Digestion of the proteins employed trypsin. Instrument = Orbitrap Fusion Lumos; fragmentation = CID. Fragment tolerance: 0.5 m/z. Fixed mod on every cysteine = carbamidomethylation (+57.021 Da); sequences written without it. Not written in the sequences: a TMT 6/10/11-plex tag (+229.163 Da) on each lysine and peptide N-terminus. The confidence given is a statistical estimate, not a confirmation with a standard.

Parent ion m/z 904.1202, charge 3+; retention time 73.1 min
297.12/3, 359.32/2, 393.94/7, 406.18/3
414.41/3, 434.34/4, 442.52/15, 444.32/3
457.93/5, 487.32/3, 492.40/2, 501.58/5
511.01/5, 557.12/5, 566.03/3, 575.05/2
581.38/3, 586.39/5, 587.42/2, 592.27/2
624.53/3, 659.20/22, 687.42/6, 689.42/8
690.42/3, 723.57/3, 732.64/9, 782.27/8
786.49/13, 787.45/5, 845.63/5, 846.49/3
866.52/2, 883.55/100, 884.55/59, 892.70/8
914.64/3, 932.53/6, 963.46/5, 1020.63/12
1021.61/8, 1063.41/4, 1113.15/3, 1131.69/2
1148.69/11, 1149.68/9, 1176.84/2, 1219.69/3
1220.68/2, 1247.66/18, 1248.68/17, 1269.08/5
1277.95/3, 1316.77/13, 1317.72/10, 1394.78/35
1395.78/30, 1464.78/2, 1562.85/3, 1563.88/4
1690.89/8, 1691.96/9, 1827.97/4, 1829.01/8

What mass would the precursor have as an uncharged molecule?
It is 2709.339 Da, since (m/z − 1.00728) × 3 gives that value.

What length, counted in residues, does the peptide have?
23 amino acid residues.

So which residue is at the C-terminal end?
The residue is arginine (R).

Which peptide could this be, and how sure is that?
EQVTGTSSEVFPAQHPPPSGICR
P(correct): 0.99

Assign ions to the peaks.
359.32 is b1, 393.94 is y7++, 442.52 is y8++, 586.39 is b3, 587.42 is b3 isotope, 592.27 is y5, 659.20 is y12++, 687.42 is b4, 689.42 is y6, 690.42 is y6 isotope, 723.57 is y13-H2O++, 732.64 is y13++, 786.49 is y7, 787.45 is y7 isotope, 845.63 is b6, 866.52 is y8-NH3, 883.55 is y8, 884.55 is y8 isotope, 932.53 is b7, 1020.63 is y9, 1021.61 is y9 isotope, 1148.69 is y10 or b9, 1176.84 is y22++, 1219.69 is y11, 1220.68 is y11 isotope, 1247.66 is b10, 1248.68 is b10 isotope, 1316.77 is y12, 1317.72 is y12 isotope, 1394.78 is b11, 1395.78 is b11 isotope, 1690.89 is b14, 1691.96 is y15, 1827.97 is b15